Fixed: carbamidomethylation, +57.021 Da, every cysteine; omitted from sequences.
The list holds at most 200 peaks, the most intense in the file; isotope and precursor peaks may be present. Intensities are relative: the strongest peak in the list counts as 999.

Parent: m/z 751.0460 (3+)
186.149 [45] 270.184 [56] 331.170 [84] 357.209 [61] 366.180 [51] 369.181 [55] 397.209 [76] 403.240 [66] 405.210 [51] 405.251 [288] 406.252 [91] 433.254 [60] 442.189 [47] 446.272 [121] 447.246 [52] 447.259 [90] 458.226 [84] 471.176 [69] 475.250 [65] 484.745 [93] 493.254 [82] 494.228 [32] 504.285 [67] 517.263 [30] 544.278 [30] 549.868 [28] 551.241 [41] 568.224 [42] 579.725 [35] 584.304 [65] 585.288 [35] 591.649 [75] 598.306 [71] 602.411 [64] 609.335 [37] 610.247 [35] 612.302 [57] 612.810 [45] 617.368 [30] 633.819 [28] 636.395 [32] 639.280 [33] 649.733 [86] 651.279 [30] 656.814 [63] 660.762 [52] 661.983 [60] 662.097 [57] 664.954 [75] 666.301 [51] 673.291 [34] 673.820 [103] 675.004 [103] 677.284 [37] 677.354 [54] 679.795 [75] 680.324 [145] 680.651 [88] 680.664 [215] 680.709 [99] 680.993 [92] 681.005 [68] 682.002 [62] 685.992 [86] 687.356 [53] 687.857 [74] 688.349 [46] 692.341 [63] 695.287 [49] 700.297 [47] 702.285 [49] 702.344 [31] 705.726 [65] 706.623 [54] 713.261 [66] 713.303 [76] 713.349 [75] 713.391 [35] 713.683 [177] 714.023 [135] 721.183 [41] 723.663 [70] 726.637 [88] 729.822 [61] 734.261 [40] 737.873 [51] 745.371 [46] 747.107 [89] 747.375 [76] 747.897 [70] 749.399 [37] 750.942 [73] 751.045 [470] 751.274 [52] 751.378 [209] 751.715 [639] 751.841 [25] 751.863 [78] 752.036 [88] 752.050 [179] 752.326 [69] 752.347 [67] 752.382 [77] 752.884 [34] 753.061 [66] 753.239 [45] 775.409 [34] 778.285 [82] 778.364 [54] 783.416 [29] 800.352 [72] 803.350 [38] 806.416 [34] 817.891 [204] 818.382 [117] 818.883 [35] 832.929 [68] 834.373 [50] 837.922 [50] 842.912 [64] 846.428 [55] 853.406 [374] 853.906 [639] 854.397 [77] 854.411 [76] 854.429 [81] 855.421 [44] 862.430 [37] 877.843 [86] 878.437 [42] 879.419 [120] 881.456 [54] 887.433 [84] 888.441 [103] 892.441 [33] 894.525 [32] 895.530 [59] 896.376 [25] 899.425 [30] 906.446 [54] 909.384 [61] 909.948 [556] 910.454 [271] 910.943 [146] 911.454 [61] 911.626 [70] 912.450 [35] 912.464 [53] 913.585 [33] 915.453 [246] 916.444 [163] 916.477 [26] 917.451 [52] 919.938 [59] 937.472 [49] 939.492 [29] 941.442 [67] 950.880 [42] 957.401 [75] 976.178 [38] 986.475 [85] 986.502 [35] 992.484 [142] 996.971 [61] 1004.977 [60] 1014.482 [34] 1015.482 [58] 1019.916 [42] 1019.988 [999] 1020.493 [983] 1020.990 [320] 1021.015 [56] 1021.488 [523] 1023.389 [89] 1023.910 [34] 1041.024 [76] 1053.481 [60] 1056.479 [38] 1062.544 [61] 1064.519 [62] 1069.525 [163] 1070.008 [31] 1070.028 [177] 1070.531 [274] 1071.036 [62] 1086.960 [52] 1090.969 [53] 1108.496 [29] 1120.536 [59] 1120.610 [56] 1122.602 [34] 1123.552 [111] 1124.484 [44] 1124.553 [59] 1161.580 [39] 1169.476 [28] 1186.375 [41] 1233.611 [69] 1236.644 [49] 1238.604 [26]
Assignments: 446.272 (y4); 915.453 (y8); 458.226 (y8^2); 986.475 (y9); 1123.552 (y10); 1236.644 (y11); 687.356 (y12^2); 737.873 (y13^2); 817.891 (y14^2); 853.406 (y15^2); 909.948 (y16^2); 1019.988 (y18^2); 1069.525 (y19^2); 713.349 (y19^3); 270.184 (b3); 617.368 (b6); 878.437 (b8); 1015.482 (b9); 544.278 (y5-NH3); 484.745 (y9-H2O^2); 745.371 (precursor-NH3^3); 751.045 (precursor^3); 405.210 (GYIA internal); 687.857 (y12^2 M+1); 713.683 (y19^3 M+1); 714.023 (y19^3 M+2); 751.378 (precursor^3 M+1); 853.906 (y15^2 M+1); 854.411 (y15^2 M+2); 910.454 (y16^2 M+1); 1020.493 (y18^2 M+1); 1020.990 (y18^2 M+2); 1021.488 (y18^2 M+3); 1070.028 (y19^2 M+1); 1070.531 (y19^2 M+2); 1071.036 (y19^2 M+3); 1124.553 (y10 M+1)
Proposed sequence: IVGYIACTHLHAPQEDSAIR (firm, 99%)
Modifications: only the fixed ones
Formula: C98H155N29O30S
Monoisotopic mass: 2250.1215 Da
Matched intensity: 43%
Bond coverage: 13 of 19
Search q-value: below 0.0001
Neutral mass: 2250.116 Da
Order taken from the database: P13-D16, S17-R20

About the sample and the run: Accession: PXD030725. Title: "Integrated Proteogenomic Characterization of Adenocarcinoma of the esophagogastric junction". The sample is from Homo sapiens. Recorded for this sample: material: esophagogastric junction tissue. Proteins were cut into peptides with trypsin. MS instrument: autoflex.